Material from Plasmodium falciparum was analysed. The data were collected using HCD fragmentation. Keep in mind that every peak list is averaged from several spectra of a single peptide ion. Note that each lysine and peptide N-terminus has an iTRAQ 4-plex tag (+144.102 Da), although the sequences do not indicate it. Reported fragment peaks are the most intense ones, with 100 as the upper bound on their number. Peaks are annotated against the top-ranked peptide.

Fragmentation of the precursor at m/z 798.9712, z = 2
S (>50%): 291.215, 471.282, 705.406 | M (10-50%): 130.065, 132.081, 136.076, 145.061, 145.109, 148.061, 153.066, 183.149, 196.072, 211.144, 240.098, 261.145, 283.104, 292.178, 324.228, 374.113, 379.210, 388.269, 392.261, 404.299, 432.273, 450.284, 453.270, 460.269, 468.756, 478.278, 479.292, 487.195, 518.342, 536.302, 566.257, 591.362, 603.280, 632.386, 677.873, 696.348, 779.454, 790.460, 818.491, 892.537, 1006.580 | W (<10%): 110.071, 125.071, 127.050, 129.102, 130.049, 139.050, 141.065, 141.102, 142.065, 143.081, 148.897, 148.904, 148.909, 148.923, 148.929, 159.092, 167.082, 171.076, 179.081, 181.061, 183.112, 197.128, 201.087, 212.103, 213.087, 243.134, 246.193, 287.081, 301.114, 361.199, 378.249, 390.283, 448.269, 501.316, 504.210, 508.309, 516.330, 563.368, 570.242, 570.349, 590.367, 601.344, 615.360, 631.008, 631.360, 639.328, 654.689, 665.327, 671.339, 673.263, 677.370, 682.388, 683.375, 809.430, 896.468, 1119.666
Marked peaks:
291.215	y1 +K
404.299	y2 +I
518.342	y3 +N
632.386	y4 +N
779.454	y5 +F
892.537	y6 +L
1006.580	y7 +N
1119.666	y8 +L
292.178	b1 +F
379.210	b2 +S
478.278	b3 +V
591.362	b4 +L
705.406	b5 +N
818.491	b6 +L
501.316	y3-NH3
615.360	y4-NH3
361.199	b2-H2O
460.269	b3-H2O
450.284	a3
563.368	a4
790.460	parent-NH3^2
145.109	cleaved tag
Sequences that fit:
#1 FSVLNLFNNIK | 99%
Molecular formula: C70[13C]6H121N17[15N]2O18 | Calculated mass: 1595.9279 Da | Matched intensity: 39%